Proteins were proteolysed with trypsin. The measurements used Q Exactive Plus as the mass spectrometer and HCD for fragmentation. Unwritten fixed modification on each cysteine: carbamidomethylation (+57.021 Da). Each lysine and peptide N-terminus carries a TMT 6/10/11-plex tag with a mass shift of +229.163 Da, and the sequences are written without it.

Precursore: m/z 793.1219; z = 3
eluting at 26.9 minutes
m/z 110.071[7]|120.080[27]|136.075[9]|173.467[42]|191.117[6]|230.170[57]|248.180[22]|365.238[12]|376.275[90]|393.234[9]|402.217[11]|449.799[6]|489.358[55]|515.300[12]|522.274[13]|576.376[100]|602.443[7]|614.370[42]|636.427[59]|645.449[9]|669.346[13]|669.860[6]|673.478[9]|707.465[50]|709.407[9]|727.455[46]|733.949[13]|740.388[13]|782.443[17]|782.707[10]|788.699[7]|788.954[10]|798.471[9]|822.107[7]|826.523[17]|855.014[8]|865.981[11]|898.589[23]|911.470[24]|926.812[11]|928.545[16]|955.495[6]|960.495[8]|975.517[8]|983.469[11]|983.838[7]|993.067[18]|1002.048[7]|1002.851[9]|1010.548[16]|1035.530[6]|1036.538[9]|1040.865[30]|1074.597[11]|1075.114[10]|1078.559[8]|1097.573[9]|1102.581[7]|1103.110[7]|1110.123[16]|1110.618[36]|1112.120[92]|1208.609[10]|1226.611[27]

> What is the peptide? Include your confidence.
YEFIEVSEPRPGVGLVK (fairly high, 95%)

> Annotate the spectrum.
120.080 is F immonium | 136.075 is Y immonium | 230.170 is whole tag | 365.238 is a1 | 376.275 is y1 | 393.234 is b1 | 449.799 is y7++ | 522.274 is b2 | 576.376 is y9++ | 645.449 is y4 | 669.346 is b3 | 733.949 is y12++ | 740.388 is b10++ | 798.471 is y13++ | 855.014 is y14++ | 898.589 is y7 | 911.470 is b5 | 928.545 is y15++ | 993.067 is y16++ | 1010.548 is b6 | 1097.573 is b7 | 1208.609 is b8-H2O | 1226.611 is b8

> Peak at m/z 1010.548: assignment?
m/z: 1010.548 | Ion: b6 | Description: the first 6 residues (YEFIEV), charge 1+

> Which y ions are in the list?
y1, y4, y7, y9, y12, y13, y14, y15 and y16.

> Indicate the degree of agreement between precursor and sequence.
With a calculated m/z of 793.1226, the error comes to -0.8 ppm.

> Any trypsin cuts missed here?
No missed cleavages.